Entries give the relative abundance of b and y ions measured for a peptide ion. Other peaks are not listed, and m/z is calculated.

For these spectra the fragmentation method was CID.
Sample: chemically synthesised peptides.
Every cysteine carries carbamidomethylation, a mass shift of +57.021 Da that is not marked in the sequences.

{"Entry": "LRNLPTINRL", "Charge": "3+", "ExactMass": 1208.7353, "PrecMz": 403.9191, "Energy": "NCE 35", "msms": [[348.214, 999, "b6^2"], [357.219, 500, "y6^2"], [402.246, 250, "y3"], [497.319, 500, "b4"], [515.330, 250, "y4"], [695.420, 250, "b6"]]}

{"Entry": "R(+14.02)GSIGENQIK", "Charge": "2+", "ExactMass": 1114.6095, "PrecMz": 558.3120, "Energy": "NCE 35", "msms": [[228.146, 20, "b2"], [243.145, 80, "b5^2"], [260.197, 140, "y2"], [307.666, 50, "b6^2"], [315.178, 30, "b3"], [316.174, 10, "y5^2"], [364.688, 140, "b7^2"], [388.255, 50, "y3"], [401.227, 40, "y7^2"], [428.262, 699, "b4"], [444.743, 40, "y8^2"], [473.254, 30, "y9^2"], [485.283, 270, "b5"], [502.298, 370, "y4"], [614.326, 819, "b6"], [631.341, 40, "y5"], [688.362, 40, "y6"], [728.369, 220, "b7"], [801.446, 20, "y7"], [856.427, 999, "b8"], [888.479, 20, "y8"], [945.500, 120, "y9"], [969.511, 679, "b9"]]}

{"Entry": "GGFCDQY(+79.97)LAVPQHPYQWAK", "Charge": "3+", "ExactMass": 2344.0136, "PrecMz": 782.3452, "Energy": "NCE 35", "msms": [[404.229, 20, "y3"], [422.149, 40, "b4"], [465.235, 30, "y7^2"], [529.264, 20, "y8^2"], [532.288, 10, "y4"], [537.176, 40, "b5"], [577.791, 999, "y9^2"], [627.325, 220, "y10^2"], [662.844, 90, "y11^2"], [665.235, 40, "b6"], [695.351, 310, "y5"], [719.385, 120, "y12^2"], [792.404, 100, "y6"], [840.900, 170, "y13^2"], [904.930, 50, "y14^2"], [907.374, 10, "b15^2"], [908.264, 50, "b7"], [929.463, 80, "y7"], [962.443, 340, "y15^2"], [1021.349, 90, "b8"], [1042.458, 120, "y16^2"], [1057.521, 20, "y8"], [1064.443, 20, "b17^2"], [1092.386, 110, "b9"], [1099.961, 30, "b18^2"], [1115.993, 20, "y17^2"], [1154.574, 150, "y9"], [1191.454, 290, "b10"], [1416.565, 20, "b12"]]}

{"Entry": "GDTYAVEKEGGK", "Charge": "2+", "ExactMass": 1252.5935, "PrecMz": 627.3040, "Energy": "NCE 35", "msms": [[261.156, 10, "y3"], [274.103, 90, "b3"], [373.706, 50, "y7^2"], [409.224, 110, "y8^2"], [437.167, 80, "b4"], [490.756, 200, "y9^2"], [508.204, 140, "b5"], [525.741, 210, "b10^2"], [541.280, 10, "y10^2"], [554.251, 10, "b11^2"], [598.793, 120, "y11^2"], [607.272, 10, "b6"], [746.404, 749, "y7"], [817.441, 999, "y8"], [864.410, 110, "b8"], [980.505, 250, "y9"], [993.452, 20, "b9"], [1107.495, 150, "b11"]]}

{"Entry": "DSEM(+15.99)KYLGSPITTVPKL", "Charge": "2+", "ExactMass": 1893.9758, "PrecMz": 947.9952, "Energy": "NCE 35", "msms": [[332.109, 20, "b3"], [357.250, 679, "y3"], [434.779, 20, "y8^2"], [456.318, 130, "y4"], [470.708, 10, "b8^2"], [478.295, 20, "y9^2"], [479.144, 90, "b4"], [506.806, 20, "y10^2"], [514.224, 20, "b9^2"], [557.366, 70, "y5"], [562.750, 40, "b10^2"], [563.348, 40, "y11^2"], [607.239, 90, "b5"], [619.292, 30, "b11^2"], [644.879, 30, "y12^2"], [658.413, 190, "y6"], [669.816, 80, "b12^2"], [708.927, 70, "y13^2"], [720.340, 70, "b13^2"], [769.874, 60, "b14^2"], [770.303, 330, "b6"], [771.497, 130, "y7"], [782.444, 330, "y14^2"], [818.400, 60, "b15^2"], [846.966, 60, "y15^2"], [868.550, 569, "y8"], [882.448, 260, "b16^2"], [883.387, 979, "b7"], [890.482, 889, "y16^2"], [940.408, 10, "b8"], [955.582, 120, "y9"], [1012.604, 999, "y10"], [1027.440, 220, "b9"], [1124.493, 30, "b10"], [1125.688, 759, "y11"], [1237.577, 150, "b11"], [1288.751, 719, "y12"], [1338.625, 80, "b12"], [1416.846, 100, "y13"], [1439.672, 90, "b13"], [1538.741, 769, "b14"], [1563.881, 10, "y14"]]}

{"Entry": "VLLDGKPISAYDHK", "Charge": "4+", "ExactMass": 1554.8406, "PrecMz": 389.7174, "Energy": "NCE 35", "msms": [[213.160, 100, "b2"], [281.635, 20, "y4^2"], [284.172, 20, "y2"], [310.828, 10, "y8^3"], [317.153, 10, "y5^2"], [372.533, 440, "y10^3"], [410.875, 30, "y11^3"], [441.271, 70, "b4"], [448.570, 999, "y12^3"], [465.738, 40, "y8^2"], [486.265, 330, "y13^3"], [558.296, 70, "y10^2"], [562.262, 20, "y4"], [615.809, 90, "y11^2"]]}

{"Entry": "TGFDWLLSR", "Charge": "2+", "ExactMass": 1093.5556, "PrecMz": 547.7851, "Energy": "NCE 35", "msms": [[159.076, 30, "b2"], [175.119, 60, "y1"], [244.663, 20, "y4^2"], [262.151, 480, "y2"], [306.145, 190, "b3"], [337.703, 10, "y5^2"], [375.235, 789, "y3"], [421.172, 440, "b4"], [468.751, 430, "y7^2"], [488.319, 849, "y4"], [497.261, 20, "y8^2"], [607.251, 260, "b5"], [674.398, 839, "y5"], [720.335, 320, "b6"], [789.425, 999, "y6"], [833.419, 290, "b7"], [920.451, 50, "b8"], [936.494, 400, "y7"], [993.515, 90, "y8"]]}

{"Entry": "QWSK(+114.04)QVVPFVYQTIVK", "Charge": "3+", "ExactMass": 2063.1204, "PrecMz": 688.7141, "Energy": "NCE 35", "msms": [[246.181, 20, "y2"], [315.145, 20, "b2"], [322.661, 10, "b4^2"], [359.265, 20, "y3"], [376.221, 20, "y6^2"], [402.177, 10, "b3"], [425.755, 10, "y7^2"], [436.225, 50, "b6^2"], [460.313, 30, "y4"], [485.759, 370, "b7^2"], [534.285, 20, "b8^2"], [547.816, 999, "y9^2"], [588.372, 70, "y5"], [597.350, 140, "y10^2"], [607.819, 50, "b9^2"], [644.315, 20, "b4"], [646.884, 10, "y11^2"], [657.354, 90, "b10^2"], [751.435, 160, "y6"], [772.374, 10, "b5"], [802.915, 20, "b12^2"], [831.983, 10, "y13^2"], [850.503, 90, "y7"], [853.438, 50, "b13^2"], [871.442, 50, "b6"], [875.499, 40, "y14^2"], [909.981, 10, "b14^2"], [959.515, 20, "b15^2"], [968.538, 10, "y15^2"], [970.510, 310, "b7"], [997.572, 50, "y8"], [1094.625, 799, "y9"], [1193.693, 20, "y10"]]}

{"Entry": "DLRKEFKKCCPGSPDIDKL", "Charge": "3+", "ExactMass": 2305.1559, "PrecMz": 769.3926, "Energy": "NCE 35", "msms": [[260.197, 50, "y2"], [375.224, 40, "y3"], [385.219, 20, "b3"], [459.264, 60, "b7^2"], [471.251, 20, "y9^2"], [488.308, 70, "y4"], [513.314, 30, "b4"], [523.311, 50, "b8^2"], [551.266, 20, "y10^2"], [603.335, 60, "y5"], [631.281, 20, "y11^2"], [642.357, 70, "b5"], [683.342, 380, "b10^2"], [695.329, 160, "y12^2"], [700.388, 80, "y6"], [731.868, 450, "b11^2"], [760.379, 250, "b12^2"], [787.420, 20, "y7"], [789.425, 40, "b6"], [803.895, 220, "b13^2"], [832.910, 70, "y14^2"], [844.441, 40, "y8"], [852.421, 180, "b14^2"], [897.432, 30, "y15^2"], [909.935, 699, "b15^2"], [917.520, 140, "b7"], [941.494, 140, "y9"], [961.479, 50, "y16^2"], [966.477, 649, "b16^2"], [1023.990, 999, "b17^2"], [1039.530, 20, "y17^2"], [1045.615, 40, "b8"], [1088.038, 60, "b18^2"], [1101.525, 40, "y10"], [1261.555, 30, "y11"]]}

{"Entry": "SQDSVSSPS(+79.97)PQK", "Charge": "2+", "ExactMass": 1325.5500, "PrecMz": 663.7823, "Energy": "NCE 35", "msms": [[216.098, 150, "b2"], [331.125, 190, "b3"], [372.224, 390, "y3"], [418.157, 120, "b4"], [455.208, 20, "y8^2"], [498.724, 60, "y9^2"], [517.225, 330, "b5"], [539.223, 70, "y4"], [556.237, 529, "y10^2"], [604.257, 130, "b6"], [620.266, 130, "y11^2"], [636.275, 150, "y5"], [723.307, 320, "y6"], [810.339, 999, "y7"], [909.408, 180, "y8"], [955.340, 70, "b9"], [996.440, 250, "y9"], [1052.393, 10, "b10"], [1111.467, 579, "y10"], [1180.452, 110, "b11"]]}

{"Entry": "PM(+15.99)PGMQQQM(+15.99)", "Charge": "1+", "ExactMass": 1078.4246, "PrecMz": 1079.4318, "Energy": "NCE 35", "msms": [[422.170, 10, "y3"], [530.210, 30, "b5"], [550.229, 20, "y4"], [658.269, 60, "b6"], [786.327, 70, "b7"], [835.344, 999, "y7"], [914.386, 150, "b8"], [982.379, 10, "y8"]]}

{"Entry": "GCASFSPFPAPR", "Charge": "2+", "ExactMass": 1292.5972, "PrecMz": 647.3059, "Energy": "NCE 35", "msms": [[218.059, 40, "b2"], [272.172, 150, "y2"], [289.096, 60, "b3"], [343.209, 60, "y3"], [376.129, 90, "b4"], [440.262, 500, "y4"], [459.745, 10, "y8^2"], [523.197, 160, "b5"], [538.780, 80, "y10^2"], [587.330, 60, "y5"], [610.229, 270, "b6"], [618.795, 40, "y11^2"], [684.383, 999, "y6"], [707.282, 30, "b7"], [771.415, 819, "y7"], [854.350, 270, "b8"], [918.483, 320, "y8"], [951.403, 40, "b9"], [1005.515, 330, "y9"], [1022.440, 220, "b10"], [1076.552, 220, "y10"], [1119.493, 20, "b11"]]}